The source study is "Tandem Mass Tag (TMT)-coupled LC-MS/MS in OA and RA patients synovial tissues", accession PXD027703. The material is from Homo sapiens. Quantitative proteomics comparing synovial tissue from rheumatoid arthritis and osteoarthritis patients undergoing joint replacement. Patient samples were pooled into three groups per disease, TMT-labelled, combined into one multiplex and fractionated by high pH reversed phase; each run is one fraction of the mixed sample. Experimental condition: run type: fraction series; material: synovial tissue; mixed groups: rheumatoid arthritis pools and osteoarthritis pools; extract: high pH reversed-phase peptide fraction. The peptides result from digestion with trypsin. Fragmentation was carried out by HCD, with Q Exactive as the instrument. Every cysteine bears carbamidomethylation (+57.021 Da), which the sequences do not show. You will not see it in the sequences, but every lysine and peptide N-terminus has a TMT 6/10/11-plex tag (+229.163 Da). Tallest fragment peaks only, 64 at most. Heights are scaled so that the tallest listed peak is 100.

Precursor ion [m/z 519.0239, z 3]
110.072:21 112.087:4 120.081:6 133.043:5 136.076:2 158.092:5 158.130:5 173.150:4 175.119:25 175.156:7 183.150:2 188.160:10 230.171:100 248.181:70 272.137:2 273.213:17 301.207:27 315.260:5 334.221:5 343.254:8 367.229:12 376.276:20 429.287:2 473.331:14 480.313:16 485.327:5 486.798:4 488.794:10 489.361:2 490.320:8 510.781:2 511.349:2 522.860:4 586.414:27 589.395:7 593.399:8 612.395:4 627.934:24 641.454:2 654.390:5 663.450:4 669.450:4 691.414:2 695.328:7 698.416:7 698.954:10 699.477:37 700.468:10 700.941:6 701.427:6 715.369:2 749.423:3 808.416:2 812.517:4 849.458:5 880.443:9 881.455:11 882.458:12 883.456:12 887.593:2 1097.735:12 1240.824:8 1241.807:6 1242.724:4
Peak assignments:
intact tag	230.171
a1	273.213
b1	301.207
y1	376.276
b5++	485.327
y2	489.361
b3	511.349
y5++	522.860
y3	586.414
b4	612.395
y7++	627.934
Proposed sequence: APLTKPLK
Reliability: confident
Elemental formula: C65[13C]12H134N13[15N]3O16
Calculated monoisotopic mass: 1554.0477 Da
Intensity explained: 33%
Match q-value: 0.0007
Organism: Homo sapiens
Observed mass: 1554.050 Da
Order taken from the database: P2-L3